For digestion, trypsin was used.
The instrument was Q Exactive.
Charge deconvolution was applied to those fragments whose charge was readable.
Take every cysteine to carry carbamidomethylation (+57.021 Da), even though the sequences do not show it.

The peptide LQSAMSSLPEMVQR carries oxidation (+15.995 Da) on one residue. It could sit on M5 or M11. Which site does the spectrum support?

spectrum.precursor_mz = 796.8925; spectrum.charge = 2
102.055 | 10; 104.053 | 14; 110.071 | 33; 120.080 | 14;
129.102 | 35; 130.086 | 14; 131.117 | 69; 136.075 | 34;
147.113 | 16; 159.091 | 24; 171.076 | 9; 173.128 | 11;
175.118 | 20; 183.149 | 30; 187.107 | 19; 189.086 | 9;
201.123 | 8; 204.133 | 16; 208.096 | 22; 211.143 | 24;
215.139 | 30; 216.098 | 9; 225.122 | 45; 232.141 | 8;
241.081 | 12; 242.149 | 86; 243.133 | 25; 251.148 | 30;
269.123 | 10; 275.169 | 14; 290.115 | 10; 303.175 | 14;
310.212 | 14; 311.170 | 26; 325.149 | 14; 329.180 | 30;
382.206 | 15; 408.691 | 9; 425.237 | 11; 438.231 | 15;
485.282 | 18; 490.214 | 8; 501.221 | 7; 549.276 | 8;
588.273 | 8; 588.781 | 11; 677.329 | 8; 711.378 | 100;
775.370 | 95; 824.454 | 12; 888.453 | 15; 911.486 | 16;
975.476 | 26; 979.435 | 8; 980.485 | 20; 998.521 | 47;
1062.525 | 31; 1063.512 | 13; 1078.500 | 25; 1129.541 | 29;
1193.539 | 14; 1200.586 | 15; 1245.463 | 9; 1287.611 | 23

Ion(s) y6 at 775.370, y8 at 975.476 and y9 at 1062.525: match for M11, no match for M5. Site = M11; peptide = LQSAMSSLPEM[+15.9949]VQR.

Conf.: 99%
Peak annotations:
- Imm-E, 102.06
- Imm-M, 104.05
- y1, 175.12
- b2-NH3, 225.12
- b2, 242.15
- SAM internal, 290.12
- y2, 303.18
- b3-H2O, 311.17
- b3, 329.18
- b4-H2O, 382.21
- y4-CH4SO, 485.28
- y4, 549.28
- y10-H2O^2, 588.27
- y10-NH3^2, 588.78
- y6, 775.37
- y7-CH4SO, 824.45
- y7, 888.45
- y8-CH4SO, 911.49
- y8, 975.48
- y9-CH4SO, 998.52
- y9, 1062.53
- y10, 1193.54
- y11-CH4SO, 1200.59